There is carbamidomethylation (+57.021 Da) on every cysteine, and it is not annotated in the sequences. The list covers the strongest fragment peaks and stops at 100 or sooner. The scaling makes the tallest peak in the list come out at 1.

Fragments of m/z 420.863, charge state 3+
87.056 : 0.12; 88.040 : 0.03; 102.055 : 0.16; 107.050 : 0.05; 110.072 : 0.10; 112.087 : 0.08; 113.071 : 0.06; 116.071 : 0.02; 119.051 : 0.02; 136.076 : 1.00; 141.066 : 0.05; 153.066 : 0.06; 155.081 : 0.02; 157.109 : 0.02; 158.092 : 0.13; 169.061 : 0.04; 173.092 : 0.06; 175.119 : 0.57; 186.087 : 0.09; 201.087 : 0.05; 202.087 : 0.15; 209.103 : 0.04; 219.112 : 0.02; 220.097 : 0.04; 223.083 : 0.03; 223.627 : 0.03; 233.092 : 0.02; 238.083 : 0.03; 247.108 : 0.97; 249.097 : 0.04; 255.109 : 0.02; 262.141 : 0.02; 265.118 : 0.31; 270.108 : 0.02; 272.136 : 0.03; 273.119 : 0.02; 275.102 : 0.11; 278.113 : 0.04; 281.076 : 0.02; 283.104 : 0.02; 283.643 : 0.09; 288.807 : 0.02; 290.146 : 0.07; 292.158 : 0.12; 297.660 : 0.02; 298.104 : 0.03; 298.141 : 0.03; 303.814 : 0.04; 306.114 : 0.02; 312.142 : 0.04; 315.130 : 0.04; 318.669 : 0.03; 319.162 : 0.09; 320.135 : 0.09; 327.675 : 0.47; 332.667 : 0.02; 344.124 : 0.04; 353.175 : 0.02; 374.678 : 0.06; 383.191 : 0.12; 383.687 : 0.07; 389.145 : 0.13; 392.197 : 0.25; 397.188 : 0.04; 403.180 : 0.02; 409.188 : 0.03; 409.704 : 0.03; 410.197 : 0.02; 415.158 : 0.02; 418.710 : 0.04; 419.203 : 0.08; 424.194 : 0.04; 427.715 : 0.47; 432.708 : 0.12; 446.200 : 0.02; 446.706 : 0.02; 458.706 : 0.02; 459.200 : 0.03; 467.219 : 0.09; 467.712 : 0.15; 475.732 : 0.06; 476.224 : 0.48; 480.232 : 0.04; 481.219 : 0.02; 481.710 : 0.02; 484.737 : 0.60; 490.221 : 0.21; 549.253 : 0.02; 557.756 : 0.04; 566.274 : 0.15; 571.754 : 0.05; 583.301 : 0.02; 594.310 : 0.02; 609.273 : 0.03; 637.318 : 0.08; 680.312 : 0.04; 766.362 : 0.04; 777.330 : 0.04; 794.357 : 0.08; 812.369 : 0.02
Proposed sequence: EYNAEAHRDR [secure]
PTMs: none
Chemical formula: C51H77N19O19
Calculated monoisotopic mass: 1259.5643 Da
Intensity explained: 66%
Protein match: Large ribosomal subunit protein uL18 (rpl-5, P49405)
Location: 188-197
Species: Caenorhabditis elegans
Observed mass: 1259.567 Da
Peaks accounted for: imm. Y = 136.08; y8++ = 484.74; y1 = 175.12; y8-NH3++ = 476.22; y7++ = 427.72; y5++ = 327.68; a2 = 265.12; y6++ = 392.20; a1 = 102.06; y9++ = 566.27; b3-H2O = 389.15; y1-NH3 = 158.09; imm. N = 87.06; y4++ = 292.16; y6-H2O++ = 383.19; b2-H2O = 275.10; imm. H = 110.07; int(NA) = 186.09; y5-NH3++ = 319.16; y4-NH3++ = 283.64; y5-NH3 = 637.32; y7-NH3++ = 419.20; imm. R-NH3 = 112.09; y2 = 290.15; y6-NH3++ = 383.69; int(AE-CO) = 173.09; y8-H2O++ = 475.73; int(AE) = 201.09; y7-H2O++ = 418.71; y9-NH3++ = 557.76; int(YN) = 278.11; int(NAE) = 315.13; int(AHRD) = 480.23; y6-NH3 = 766.36; int(AH) = 209.10; imm. D = 88.04; y5-H2O++ = 318.67; y3++ = 223.63; y2-H2O = 272.14; y2-NH3 = 273.12; y1-H2O = 157.11; y4 = 583.30

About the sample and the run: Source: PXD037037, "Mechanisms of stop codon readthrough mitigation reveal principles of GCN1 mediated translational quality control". Species listed for the study: Caenorhabditis elegans and Homo sapiens. For digestion, trypsin was used. Fragmentation was carried out by HCD, with Q Exactive HF as the instrument.